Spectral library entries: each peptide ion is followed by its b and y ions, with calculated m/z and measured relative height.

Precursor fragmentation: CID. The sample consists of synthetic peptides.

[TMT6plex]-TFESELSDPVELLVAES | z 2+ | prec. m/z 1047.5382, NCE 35
(478.286,435) = b2
(607.329,870) = b3
(631.366,435) = y6
(760.409,870) = y7
(823.404,1740) = b5
(859.477,435) = y8
(936.488,2174) = b6
(956.530,6959) = y9
(1023.520,3044) = b7
(1138.547,10000) = b8
(1158.589,1304) = y11
(1271.673,870) = y12
(1334.668,2174) = b10
(1463.710,2174) = b11
(1576.794,2174) = b12
(1689.878,3044) = b13
(1788.947,870) = b14

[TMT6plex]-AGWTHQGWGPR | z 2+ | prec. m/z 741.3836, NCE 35
(272.172,700) = y2
(301.207,3601) = b1
(329.193,1400) = y3
(358.229,3401) = b2
(391.711,900) = b5 2+
(419.209,300) = y7 2+
(455.740,2000) = b6 2+
(469.733,400) = y8 2+
(484.251,3000) = b7 2+
(515.273,1700) = y4
(544.308,4900) = b3
(562.773,2700) = y9 2+
(572.294,5601) = y5
(577.291,1400) = b8 2+
(591.284,1400) = y10 2+
(605.801,5601) = b9 2+
(645.356,6001) = b4
(654.328,2600) = b10 2+
(700.353,5000) = y6
(782.415,4399) = b5
(837.411,8599) = y7
(910.473,6401) = b6
(938.459,10000) = y8
(967.495,2800) = b7
(1124.538,3201) = y9
(1153.574,3701) = b8
(1181.560,9199) = y10
(1210.595,2900) = b9
(1307.648,2100) = b10

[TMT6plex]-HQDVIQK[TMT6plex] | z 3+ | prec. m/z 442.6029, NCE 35
(248.147,600) = b2 2+
(252.671,800) = y2 2+
(305.661,5200) = b3 2+
(309.213,2300) = y3 2+
(355.195,10000) = b4 2+
(358.747,300) = y4 2+
(367.229,800) = b1
(376.276,4199) = y1
(411.737,8701) = b5 2+
(416.260,200) = y5 2+
(475.766,3401) = b6 2+
(480.290,200) = y6 2+
(495.288,300) = b2
(504.334,8901) = y2
(610.315,1100) = b3
(617.418,3000) = y3
(709.383,3301) = b4
(716.487,300) = y4
(822.467,1000) = b5

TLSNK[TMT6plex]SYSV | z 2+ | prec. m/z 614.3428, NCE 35
(205.118,1573) = y2
(215.139,674) = b2
(302.171,1236) = b3
(368.182,1573) = y3
(387.240,674) = b5 2+
(416.214,1349) = b4
(430.756,1349) = b6 2+
(455.214,2472) = y4
(463.761,899) = y6 2+
(507.277,7305) = y7 2+
(512.287,9551) = b7 2+
(555.803,10000) = b8 2+
(563.819,1798) = y8 2+
(773.472,4495) = b5
(812.472,899) = y5
(860.504,3259) = b6
(926.514,1349) = y6
(1013.547,3035) = y7
(1023.567,2585) = b7

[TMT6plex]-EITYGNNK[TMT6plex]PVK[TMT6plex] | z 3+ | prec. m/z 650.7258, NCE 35
(359.213,2600) = b1
(376.276,2400) = y1
(465.331,1801) = y4 2+
(472.297,1500) = b2
(475.344,300) = y2
(522.352,800) = y5 2+
(572.397,7002) = y3
(573.345,3501) = b3
(579.374,400) = y6 2+
(607.885,1200) = y7 2+
(689.416,100) = y8 2+
(689.890,10000) = b8 2+
(736.408,700) = b4
(738.417,400) = b9 2+
(739.940,3899) = y9 2+
(787.951,2900) = b10 2+
(793.429,500) = b5
(796.482,4900) = y10 2+
(907.472,900) = b6
(929.655,300) = y4
(1021.515,800) = b7
(1043.698,100) = y5
(1214.762,100) = y7
(1378.773,200) = b8

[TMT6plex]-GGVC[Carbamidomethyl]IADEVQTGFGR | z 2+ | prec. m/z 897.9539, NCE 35
(287.192,968) = b1
(344.213,2473) = b2
(379.209,323) = y3
(436.230,1613) = y4
(443.282,4194) = b3
(537.278,2151) = y5
(603.312,7417) = b4
(665.337,2043) = y6
(716.396,5698) = b5
(764.405,8711) = y7
(787.433,5483) = b6
(893.448,3333) = y8
(902.460,10000) = b7
(1008.474,3225) = y9
(1031.503,7310) = b8
(1079.512,6235) = y10
(1130.571,4517) = b9
(1192.596,2473) = y11
(1258.630,3440) = b10
(1352.626,4624) = y12
(1359.678,1183) = b11
(1416.699,538) = b12
(1451.695,645) = y13
(1508.716,1290) = y14
(1563.767,753) = b13
(1620.789,1398) = b14

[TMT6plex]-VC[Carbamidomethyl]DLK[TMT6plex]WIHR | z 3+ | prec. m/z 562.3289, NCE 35
(175.119,800) = y1
(312.178,200) = y2
(329.239,300) = b1
(425.262,200) = y3
(484.803,300) = y5 2+
(489.269,300) = b2
(537.823,1400) = b5 2+
(541.345,10000) = y6 2+
(598.859,200) = y7 2+
(604.296,4500) = b3
(611.341,300) = y4
(630.862,1700) = b6 2+
(678.874,1100) = y8 2+
(687.404,3601) = b7 2+
(717.380,100) = b4
(755.934,4600) = b8 2+
(968.599,200) = y5

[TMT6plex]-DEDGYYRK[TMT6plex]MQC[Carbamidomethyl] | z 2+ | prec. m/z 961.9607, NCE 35
(345.197,1000) = b1
(474.240,600) = b2
(564.762,300) = b7 2+
(589.267,5200) = b3
(639.320,100) = y7 2+
(646.288,200) = b4
(667.831,10000) = y8 2+
(725.344,1600) = y9 2+
(743.391,100) = b8 2+
(789.866,8301) = y10 2+
(795.405,1300) = y4
(808.911,1000) = b9 2+
(809.352,800) = b5
(872.940,4299) = b10 2+
(951.507,300) = y5
(972.415,100) = b6
(1114.570,200) = y6
(1128.516,500) = b7
(1277.633,100) = y7
(1334.655,5898) = y8
(1449.682,500) = y9
(1578.724,600) = y10

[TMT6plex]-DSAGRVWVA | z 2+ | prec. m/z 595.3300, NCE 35
(189.123,200) = y2
(315.690,100) = y5 2+
(344.200,600) = y6 2+
(345.197,3899) = b1
(358.698,3501) = b5 2+
(375.203,100) = y3
(408.232,900) = b6 2+
(432.229,600) = b2
(474.271,200) = y4
(501.272,7002) = b7 2+
(503.266,900) = b3
(550.806,9600) = b8 2+
(560.288,10000) = b4
(630.372,300) = y5
(687.394,700) = y6
(716.389,800) = b5
(758.431,1000) = y7
(815.457,1000) = b6
(845.463,4900) = y8
(1001.537,300) = b7

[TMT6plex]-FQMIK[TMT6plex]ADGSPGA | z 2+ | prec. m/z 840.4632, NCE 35
(377.239,300) = b1
(505.297,400) = b2
(589.362,400) = b6 2+
(636.338,300) = b3
(646.875,10000) = b7 2+
(675.386,800) = b8 2+
(718.902,4800) = b9 2+
(749.422,300) = b4
(767.429,200) = b10 2+
(795.939,800) = b11 2+
(931.505,300) = y8
(1044.589,200) = y9
(1106.680,200) = b5
(1175.629,200) = y10
(1177.717,100) = b6
(1292.744,100) = b7
(1303.688,200) = y11
(1436.797,300) = b9

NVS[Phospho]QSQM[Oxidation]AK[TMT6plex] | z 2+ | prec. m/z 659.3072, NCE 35
(214.119,900) = b2
(361.707,200) = y4 2+
(376.276,9902) = y1
(381.117,1100) = b3
(405.223,200) = y5 2+
(447.313,5698) = y2
(469.252,5898) = y6 2+
(509.176,900) = b4
(552.752,6802) = y7 2+
(594.348,7100) = y3
(596.208,2500) = b5
(602.286,10000) = y8 2+
(722.407,2800) = y4
(724.266,800) = b6
(809.439,5698) = y5
(871.302,1000) = b7
(937.497,3799) = y6
(942.339,1500) = b8
(1104.496,1300) = y7

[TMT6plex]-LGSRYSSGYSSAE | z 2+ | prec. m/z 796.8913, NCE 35
(306.130,100) = y3
(343.254,800) = b1
(393.162,200) = y4
(400.276,400) = b2
(447.256,300) = b6 2+
(487.308,300) = b3
(490.772,400) = b7 2+
(519.282,600) = b8 2+
(556.225,200) = y5
(600.814,1700) = b9 2+
(613.246,300) = y6
(625.768,200) = y12 2+
(643.409,1000) = b4
(644.330,2800) = b10 2+
(687.846,8999) = b11 2+
(700.278,700) = y7
(723.365,10000) = b12 2+
(806.472,200) = b5
(893.504,500) = b6
(950.374,200) = y9
(980.536,300) = b7
(1037.558,500) = b8
(1106.475,300) = y10
(1193.507,400) = y11
(1200.621,1400) = b9
(1250.528,2900) = y12
(1287.653,600) = b10
(1374.685,400) = b11
(1445.722,200) = b12